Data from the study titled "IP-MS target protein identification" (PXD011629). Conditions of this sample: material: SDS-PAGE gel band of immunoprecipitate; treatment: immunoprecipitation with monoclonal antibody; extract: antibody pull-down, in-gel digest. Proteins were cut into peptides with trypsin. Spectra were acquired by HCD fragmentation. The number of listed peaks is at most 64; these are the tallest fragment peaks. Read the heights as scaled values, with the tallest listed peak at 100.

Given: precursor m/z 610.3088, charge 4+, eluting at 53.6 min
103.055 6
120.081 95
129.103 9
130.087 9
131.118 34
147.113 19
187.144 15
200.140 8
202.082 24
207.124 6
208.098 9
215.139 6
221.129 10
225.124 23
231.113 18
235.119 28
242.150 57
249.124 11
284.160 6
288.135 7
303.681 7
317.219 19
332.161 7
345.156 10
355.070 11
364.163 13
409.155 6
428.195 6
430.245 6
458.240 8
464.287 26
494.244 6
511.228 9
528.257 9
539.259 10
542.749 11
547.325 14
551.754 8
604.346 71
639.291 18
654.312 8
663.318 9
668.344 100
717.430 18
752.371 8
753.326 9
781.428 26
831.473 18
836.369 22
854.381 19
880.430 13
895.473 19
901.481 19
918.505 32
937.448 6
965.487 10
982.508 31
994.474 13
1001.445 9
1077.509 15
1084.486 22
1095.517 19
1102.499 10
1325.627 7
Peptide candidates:
* LQPHEFQGGTFTISNLGM[Oxidation]FGIK | favoured
* LQPHEFQGGTFTISNLGMYGIK | outside chance
The fragments do not clearly separate these candidates.
Precursor neutral mass: 2437.206 Da
Labelled peaks (first sequence): [(120.081, "F immonium"), (129.103, "y1-18"), (130.087, "y1-17"), (147.113, "y1"), (187.144, "int. TI-28"), (202.082, "int. SN"), (207.124, "int. PH-28"), (215.139, "int. TI"), (221.129, "int. TF-28"), (225.124, "b2-17"), (231.113, "int. TF-18"), (235.119, "int. PH"), (242.150, "b2"), (249.124, "int. TF"), (317.219, "y3"), (364.163, "int. PHE"), (409.155, "int. GM[Oxidation]FG"), (464.287, "y4"), (511.228, "int. PHEF"), (539.259, "b10-18^2+"), (547.325, "y5-64"), (604.346, "y6-64"), (639.291, "int. PHEFQ"), (663.318, "b12-18^2+"), (668.344, "y6"), (717.430, "y7-64"), (752.371, "b6"), (781.428, "y7"), (831.473, "y8-64"), (880.430, "b7"), (895.473, "y8"), (918.505, "y9-64"), (937.448, "b8"), (965.487, "y9-17"), (982.508, "y9"), (994.474, "b9"), (1077.509, "b10-18"), (1095.517, "b10"), (1325.627, "b12-18")]